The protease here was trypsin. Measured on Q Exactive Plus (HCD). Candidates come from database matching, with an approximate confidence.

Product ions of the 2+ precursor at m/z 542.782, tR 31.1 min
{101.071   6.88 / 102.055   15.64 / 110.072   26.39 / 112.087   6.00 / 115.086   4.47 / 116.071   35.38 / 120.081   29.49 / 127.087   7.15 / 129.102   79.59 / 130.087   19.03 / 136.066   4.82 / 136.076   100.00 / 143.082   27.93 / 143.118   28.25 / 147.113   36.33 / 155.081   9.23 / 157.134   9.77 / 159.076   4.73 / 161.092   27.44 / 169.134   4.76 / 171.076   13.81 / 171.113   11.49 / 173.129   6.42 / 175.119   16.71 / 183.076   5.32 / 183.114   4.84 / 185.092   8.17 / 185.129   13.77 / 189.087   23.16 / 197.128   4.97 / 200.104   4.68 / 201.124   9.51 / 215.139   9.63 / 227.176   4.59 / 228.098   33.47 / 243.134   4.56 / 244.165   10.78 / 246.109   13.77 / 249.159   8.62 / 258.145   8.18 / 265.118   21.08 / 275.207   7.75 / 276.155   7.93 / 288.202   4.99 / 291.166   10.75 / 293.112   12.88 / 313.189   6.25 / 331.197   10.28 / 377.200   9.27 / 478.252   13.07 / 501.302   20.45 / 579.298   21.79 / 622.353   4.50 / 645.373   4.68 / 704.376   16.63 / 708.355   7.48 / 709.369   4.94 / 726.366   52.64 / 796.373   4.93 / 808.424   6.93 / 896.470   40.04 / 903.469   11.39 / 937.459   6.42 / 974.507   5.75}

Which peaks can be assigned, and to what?
- 147.113: y1 +K
- 276.155: y2 +E
- 377.200: y3 +T
- 478.252: y4 +T
- 579.298: y5 +T
- 726.366: y6 +F
- 896.470: y8 +GI
- 189.087: b2 +ST
- 246.109: b3 +G
- 708.355: b7
- 129.102: y1-H2O
- 130.087: y1-NH3
- 258.145: y2-H2O
- 171.076: b2-H2O
- 228.098: b3-H2O
- 161.092: a2
- 102.055: Imm-E
- 120.081: Imm-F

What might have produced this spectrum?
STGIFTTTEK - 99%

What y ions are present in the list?
y1, y2, y3, y4, y5, y6 and y8.

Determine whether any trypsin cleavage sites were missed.
No missed cleavages.